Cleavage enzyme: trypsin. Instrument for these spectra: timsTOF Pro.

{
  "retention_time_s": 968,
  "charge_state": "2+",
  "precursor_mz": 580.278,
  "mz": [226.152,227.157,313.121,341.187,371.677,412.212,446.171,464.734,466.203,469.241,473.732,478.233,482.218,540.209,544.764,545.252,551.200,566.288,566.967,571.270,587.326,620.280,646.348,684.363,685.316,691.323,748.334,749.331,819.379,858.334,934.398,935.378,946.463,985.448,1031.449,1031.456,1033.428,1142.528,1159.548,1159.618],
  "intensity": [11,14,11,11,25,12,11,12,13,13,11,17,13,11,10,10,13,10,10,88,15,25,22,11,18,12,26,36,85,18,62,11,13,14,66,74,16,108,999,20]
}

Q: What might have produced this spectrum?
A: KPDAGASGWDR (near certain)

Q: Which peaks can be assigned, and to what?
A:
  226.152 b2
  341.187 b3
  412.212 b4
  446.171 internal SGWD
  469.241 b5
  571.270 precursor-H2O++
  620.280 y5
  691.323 y6
  748.334 y7
  819.379 y8
  934.398 y9
  985.448 b10
  1031.456 y10
  1159.548 precursor